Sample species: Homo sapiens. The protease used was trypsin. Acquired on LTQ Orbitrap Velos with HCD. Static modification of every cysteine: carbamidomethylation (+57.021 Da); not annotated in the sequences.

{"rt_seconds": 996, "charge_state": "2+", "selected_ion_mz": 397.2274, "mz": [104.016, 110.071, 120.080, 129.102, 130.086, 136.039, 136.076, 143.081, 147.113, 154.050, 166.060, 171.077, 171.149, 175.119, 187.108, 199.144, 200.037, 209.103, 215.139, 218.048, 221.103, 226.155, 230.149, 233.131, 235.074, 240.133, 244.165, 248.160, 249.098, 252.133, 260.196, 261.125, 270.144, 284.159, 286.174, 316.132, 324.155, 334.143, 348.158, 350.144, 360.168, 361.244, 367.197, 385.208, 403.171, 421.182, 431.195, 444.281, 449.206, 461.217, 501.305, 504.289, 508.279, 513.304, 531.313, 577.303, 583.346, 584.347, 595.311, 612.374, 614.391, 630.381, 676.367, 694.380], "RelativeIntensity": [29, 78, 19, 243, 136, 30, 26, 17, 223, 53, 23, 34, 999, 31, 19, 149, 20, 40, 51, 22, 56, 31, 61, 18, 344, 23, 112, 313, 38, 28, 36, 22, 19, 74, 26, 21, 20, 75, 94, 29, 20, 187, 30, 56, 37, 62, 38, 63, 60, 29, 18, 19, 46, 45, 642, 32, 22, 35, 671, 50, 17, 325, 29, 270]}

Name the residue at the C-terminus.
Lysine (K).

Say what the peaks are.
y_1-H2O at 129.102, y_1-NH3 at 130.086, y_1 at 147.113, a_2 at 171.149, int VS at 187.108, b_2 at 199.144, int LT at 215.139, y_2-H2O at 230.149, int M(ox)L-CO at 233.131, int SM(ox) at 235.074, y_2 at 248.160, int M(ox)L at 261.125, b_3 at 286.174, int VSM(ox)-H2O at 316.132, int VSM(ox) at 334.143, int SM(ox)L at 348.158, y_3 at 361.244, y_4-CH4SO at 444.281, int SM(ox)LT at 449.206, y_4 at 508.279, y_5-CH4SO at 531.313, y_5-H2O at 577.303, b_6-CH4SO at 583.346, y_5 at 595.311, y_6-CH4SO at 630.381, y_6-H2O at 676.367, y_6 at 694.380

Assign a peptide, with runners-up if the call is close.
{"VVSM(ox)LTK": "secure"}